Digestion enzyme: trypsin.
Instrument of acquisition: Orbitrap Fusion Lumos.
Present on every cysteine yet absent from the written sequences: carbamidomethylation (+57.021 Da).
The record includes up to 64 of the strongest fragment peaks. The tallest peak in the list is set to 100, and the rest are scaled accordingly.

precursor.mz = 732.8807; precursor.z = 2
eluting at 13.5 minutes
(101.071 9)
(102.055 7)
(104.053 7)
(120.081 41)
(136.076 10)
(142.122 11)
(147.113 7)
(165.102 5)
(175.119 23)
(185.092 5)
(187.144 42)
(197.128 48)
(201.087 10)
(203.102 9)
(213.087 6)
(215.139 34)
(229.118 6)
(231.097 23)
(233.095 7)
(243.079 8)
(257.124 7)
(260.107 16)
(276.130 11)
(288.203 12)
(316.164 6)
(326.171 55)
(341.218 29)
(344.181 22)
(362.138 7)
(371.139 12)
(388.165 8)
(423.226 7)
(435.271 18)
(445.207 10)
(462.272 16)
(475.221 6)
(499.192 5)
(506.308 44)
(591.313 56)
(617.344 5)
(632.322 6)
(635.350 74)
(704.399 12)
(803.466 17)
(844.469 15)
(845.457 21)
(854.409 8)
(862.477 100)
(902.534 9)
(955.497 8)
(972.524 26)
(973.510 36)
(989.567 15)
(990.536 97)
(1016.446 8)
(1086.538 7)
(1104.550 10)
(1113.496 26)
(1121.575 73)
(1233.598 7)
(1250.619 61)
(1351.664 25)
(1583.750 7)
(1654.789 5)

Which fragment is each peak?
ion	m/z
y1	175.12
y2	288.20
y3	435.27
y4	506.31
y5	635.35
y7	862.48
y8	990.54
y9	1121.58
y10	1250.62
y11	1351.66
b2	215.14
b3	344.18
b4	475.22
y5-H2O	617.34
y7-H2O	844.47
y7-NH3	845.46
y7-NH3^2	423.23
y8-H2O	972.52
y8-NH3	973.51
y9-NH3	1104.55
y10-NH3	1233.60
b2-H2O	197.13
b3-H2O	326.17
a2	187.14
int. EA	201.09
int. TE-CO	203.10
int. TE-H2O	213.09
int. VE	229.12
int. TE	231.10
int. QQ	257.12
int. MQ	260.11
int. TEM	362.14
int. MQQ	388.17
imm Q	101.07
imm E	102.06
imm M	104.05
imm F	120.08

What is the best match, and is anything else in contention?
ITEMQQVEAFLR
ID confidence: secure

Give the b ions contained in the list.
b2, b3 and b4.

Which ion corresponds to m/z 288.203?
mz=288.203; ion=y2; description=the last 2 residues (LR), charge 1+

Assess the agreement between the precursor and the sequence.
The theoretical value, m/z 732.8794, yields a relative error of +1.8 ppm.